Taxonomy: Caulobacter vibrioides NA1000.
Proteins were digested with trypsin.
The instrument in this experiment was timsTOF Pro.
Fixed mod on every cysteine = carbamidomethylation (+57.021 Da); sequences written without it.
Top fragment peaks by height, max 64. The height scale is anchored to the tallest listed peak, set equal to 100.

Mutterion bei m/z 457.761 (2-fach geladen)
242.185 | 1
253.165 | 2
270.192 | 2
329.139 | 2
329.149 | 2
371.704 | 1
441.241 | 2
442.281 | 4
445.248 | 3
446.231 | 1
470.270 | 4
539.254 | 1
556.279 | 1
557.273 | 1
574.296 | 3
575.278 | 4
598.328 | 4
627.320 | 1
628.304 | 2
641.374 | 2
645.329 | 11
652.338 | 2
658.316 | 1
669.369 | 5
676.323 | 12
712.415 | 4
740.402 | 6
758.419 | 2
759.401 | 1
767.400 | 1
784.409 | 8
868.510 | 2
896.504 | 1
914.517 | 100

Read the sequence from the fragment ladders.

With m/z 457.761 and charge 2+, the precursor has a neutral mass of 913.507 Da.

Here is the y series, read from the C-terminus and starting from water plus a proton (19.018):
y? 445.248: +426.230 = a gap, left open
y? 574.296: +129.048 = E
y? 645.329: +71.033 = A
Intact peptide (MH+) less the final y ion: 269.19 = a gap (could be L/I + R, in either order)

Take a proton (1.007) as the start and read the b series from the N-terminus:
b2 270.192: +269.185 = a gap (could be L/I + R, in either order)
b4 470.270: +200.078 = a gap (could be A + E, in either order)
b5 598.328: +128.058 = Q
b6 669.369: +71.041 = A
b7 740.402: +71.033 = A
Remaining mass between the last b ion and MH+ - H2O: 156.10 = R

What the steps support is <269.185>AEQAAR; they leave the rest open.

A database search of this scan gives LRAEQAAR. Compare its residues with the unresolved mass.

- LR: calculated 269.185, observed 269.185
Total: 913.509 Da calculated, 913.507 Da from the precursor.

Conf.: 0.99
Peak labels: 445.25: y4, 574.30: y5, 645.33: y6, 270.19: b2, 470.27: b4, 598.33: b5, 669.37: b6, 740.40: b7, 556.28: y5-H2O, 627.32: y6-H2O, 628.30: y6-NH3, 784.41: y7-NH3, 253.17: b2-NH3, 652.34: b6-NH3, 641.37: a6, 914.52: prec